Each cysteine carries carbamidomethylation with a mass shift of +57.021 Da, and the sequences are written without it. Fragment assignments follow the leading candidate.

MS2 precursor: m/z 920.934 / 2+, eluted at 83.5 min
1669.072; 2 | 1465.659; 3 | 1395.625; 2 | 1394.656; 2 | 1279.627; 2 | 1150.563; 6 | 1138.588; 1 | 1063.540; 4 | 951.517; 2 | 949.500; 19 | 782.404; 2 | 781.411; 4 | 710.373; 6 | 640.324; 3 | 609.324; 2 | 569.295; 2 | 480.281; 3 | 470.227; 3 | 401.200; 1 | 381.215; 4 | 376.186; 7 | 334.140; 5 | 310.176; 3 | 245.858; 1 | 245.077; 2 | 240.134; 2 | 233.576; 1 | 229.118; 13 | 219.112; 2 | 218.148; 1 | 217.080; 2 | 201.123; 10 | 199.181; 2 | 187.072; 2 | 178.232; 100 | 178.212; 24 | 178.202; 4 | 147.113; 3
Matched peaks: y1+ 147.113, y2+ 310.176, y3+ 381.215, y4+ 480.281, y5+ 609.324, y6+ 710.373, y7+ 781.411, y9+ 949.500, y10+ 1063.540, y11+ 1150.563, y12+ 1279.627, y13+ 1394.656, b2+ 229.118, b3+ 376.186, a2+ 201.123, internal PAA 240.134, internal FAD 334.140, internal ATEV 401.200, internal PAATE 470.227, internal PAATEV 569.295
Peptide: DLFADESNPAATEVAYK (firm)
Mods: none
Elemental formula: C81H121N19O30
Monoisotopic mass: 1839.8527 Da
Intensity explained: 39%
Bonds covered: 14 of 16
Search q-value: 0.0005
Precursor neutral mass: 1839.853 Da
Specificity: one end was not made by the enzyme
Order not shown by the fragments: D1-L2, P9-A10

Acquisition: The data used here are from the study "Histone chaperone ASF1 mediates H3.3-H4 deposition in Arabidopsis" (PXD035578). Organism: Arabidopsis thaliana. Sample conditions: strain: Col-0; method: IP-MS, 140 min gradient, Orbitrap. Proteins were cut into peptides with trypsin. Fragmented by HCD.